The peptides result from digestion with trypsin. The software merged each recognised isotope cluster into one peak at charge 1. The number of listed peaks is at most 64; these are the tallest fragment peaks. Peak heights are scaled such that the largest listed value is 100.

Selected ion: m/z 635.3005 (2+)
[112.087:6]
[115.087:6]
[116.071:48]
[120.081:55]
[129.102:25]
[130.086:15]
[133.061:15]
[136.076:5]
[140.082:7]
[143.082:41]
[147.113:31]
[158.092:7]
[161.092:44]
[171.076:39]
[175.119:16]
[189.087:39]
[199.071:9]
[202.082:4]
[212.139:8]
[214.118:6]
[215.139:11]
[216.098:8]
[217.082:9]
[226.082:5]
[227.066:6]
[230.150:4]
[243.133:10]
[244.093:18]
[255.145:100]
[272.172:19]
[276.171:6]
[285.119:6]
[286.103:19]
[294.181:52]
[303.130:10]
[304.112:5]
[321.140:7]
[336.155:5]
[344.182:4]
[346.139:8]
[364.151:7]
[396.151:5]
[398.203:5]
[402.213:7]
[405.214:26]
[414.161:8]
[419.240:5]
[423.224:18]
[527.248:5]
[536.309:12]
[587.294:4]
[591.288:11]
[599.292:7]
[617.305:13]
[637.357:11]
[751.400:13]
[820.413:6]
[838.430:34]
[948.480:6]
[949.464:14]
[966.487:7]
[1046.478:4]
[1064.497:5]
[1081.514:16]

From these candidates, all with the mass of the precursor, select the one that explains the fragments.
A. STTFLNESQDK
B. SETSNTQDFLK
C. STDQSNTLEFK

Which one? C, STDQSNTLEFK. b and y ion matches: 3 for A, 3 for B and 11 for C.

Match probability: 0.99
Peak annotations:
- 120.081: immonium F
- 129.102: y1-H2O+
- 130.086: y1-NH3+
- 147.113: y1+
- 161.092: a2+
- 171.076: b2-H2O+
- 189.087: b2+
- 199.071: int(TD-H2O)
- 202.082: int(SN)
- 215.139: int(TL)
- 216.098: int(QS)
- 217.082: int(TD)
- 243.133: int(LE)
- 244.093: int(DQ)
- 276.171: y2-H2O+
- 285.119: int(SNT-H2O)
- 286.103: b3-H2O+
- 294.181: y2+
- 303.130: int(SNT)
- 304.112: b3+
- 344.182: int(TLE)
- 405.214: y3-H2O+
- 414.161: b4-H2O+
- 423.224: y3+
- 536.309: y4+
- 637.357: y5+
- 751.400: y6+
- 820.413: y7-H2O+
- 838.430: y7+
- 948.480: y8-H2O+
- 949.464: y8-NH3+
- 966.487: y8+
- 1064.497: y9-NH3+
- 1081.514: y9+